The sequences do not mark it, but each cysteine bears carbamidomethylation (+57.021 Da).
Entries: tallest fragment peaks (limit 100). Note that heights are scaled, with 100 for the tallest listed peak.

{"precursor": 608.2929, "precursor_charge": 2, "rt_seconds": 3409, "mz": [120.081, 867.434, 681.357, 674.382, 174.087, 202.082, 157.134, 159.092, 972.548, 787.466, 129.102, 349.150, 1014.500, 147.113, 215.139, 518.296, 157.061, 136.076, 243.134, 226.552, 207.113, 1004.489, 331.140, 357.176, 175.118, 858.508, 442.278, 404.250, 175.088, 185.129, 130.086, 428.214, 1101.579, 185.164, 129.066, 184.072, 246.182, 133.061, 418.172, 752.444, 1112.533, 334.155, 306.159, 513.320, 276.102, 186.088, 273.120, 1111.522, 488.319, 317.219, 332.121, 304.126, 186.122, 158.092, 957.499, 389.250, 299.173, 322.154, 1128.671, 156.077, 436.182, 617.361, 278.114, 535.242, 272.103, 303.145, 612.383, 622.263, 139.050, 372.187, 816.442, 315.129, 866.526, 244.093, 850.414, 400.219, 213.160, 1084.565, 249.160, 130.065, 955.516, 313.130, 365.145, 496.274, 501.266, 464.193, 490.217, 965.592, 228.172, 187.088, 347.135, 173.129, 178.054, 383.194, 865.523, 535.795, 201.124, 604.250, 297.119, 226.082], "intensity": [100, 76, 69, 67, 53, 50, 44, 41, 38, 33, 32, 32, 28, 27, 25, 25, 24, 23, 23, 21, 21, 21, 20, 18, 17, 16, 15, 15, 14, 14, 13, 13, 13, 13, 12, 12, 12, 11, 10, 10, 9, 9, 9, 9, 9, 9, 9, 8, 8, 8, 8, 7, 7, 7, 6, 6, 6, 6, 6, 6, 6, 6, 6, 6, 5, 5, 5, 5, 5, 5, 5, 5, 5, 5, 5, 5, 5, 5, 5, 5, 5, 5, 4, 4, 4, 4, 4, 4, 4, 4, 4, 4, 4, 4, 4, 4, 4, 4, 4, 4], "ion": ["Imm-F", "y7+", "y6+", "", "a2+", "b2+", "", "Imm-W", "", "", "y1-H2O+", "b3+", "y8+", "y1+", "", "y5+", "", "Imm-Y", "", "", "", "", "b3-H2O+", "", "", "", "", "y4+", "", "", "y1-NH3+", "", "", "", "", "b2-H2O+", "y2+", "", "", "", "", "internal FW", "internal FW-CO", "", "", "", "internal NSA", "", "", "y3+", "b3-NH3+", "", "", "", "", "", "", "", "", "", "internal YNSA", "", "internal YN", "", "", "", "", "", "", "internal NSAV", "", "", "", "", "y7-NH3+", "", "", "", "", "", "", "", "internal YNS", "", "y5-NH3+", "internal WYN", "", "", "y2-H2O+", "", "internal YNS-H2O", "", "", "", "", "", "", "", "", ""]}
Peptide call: NSFWYNSAVK, high
Molecular formula: C57H78N14O16
Precursor mass error: -0.6 ppm
Backbone bonds with an ion: 8 of 9
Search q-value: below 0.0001
From protein: ABC-type dipeptide transport system, periplasmic component (Ferpe_1462, H9UDD8)
Protein positions: 371-380
Taxon: Fervidobacterium pennivorans
Order taken from the database: N1-S2

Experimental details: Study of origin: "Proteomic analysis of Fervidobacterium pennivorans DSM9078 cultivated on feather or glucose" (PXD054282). Origin (species): Fervidobacterium pennivorans DSM 9078. Sample details: strain: DSM 9078; genome: CP003260. Digestion protease: trypsin. The mass spectrometer was Orbitrap Exploris 480.